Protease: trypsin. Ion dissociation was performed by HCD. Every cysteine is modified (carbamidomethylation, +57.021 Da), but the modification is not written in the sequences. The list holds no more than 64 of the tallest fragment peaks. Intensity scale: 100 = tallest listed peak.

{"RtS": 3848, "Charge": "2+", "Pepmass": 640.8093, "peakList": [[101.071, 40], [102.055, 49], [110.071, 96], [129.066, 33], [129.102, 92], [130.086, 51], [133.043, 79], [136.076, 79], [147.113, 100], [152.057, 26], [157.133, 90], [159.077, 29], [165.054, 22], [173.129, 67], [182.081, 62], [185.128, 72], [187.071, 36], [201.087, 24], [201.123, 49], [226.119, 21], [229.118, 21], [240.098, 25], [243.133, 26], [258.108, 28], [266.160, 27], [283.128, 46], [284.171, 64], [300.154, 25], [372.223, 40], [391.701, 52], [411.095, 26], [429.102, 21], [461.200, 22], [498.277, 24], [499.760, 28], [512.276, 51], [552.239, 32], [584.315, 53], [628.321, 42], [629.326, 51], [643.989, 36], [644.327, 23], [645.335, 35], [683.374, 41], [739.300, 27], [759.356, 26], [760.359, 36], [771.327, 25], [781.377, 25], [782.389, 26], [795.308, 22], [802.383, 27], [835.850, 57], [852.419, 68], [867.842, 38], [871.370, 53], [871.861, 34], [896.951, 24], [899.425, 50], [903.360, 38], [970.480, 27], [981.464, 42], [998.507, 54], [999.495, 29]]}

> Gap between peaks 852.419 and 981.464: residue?
The difference is 129.045, which corresponds to glutamate (E), residue mass 129.043.

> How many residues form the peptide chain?
11 amino acid residues.

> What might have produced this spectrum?
1. ADLEAQRDVTY (confidence 99%)

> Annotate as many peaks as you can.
{"101.071": "imm Q", "102.055": "imm E", "136.076": "imm Y", "159.077": "a2", "182.081": "y1", "187.071": "b2", "283.128": "y2", "300.154": "b3", "781.377": "y6", "852.419": "y7", "899.425": "b8", "981.464": "y8"}

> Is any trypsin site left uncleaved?
Missed after R7; count 1.

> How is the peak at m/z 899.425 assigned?
The peak at m/z 899.425 belongs to b8, i.e. the first 8 residues (ADLEAQRD), charge 1+.

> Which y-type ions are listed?
y1, y2, y6, y7 and y8.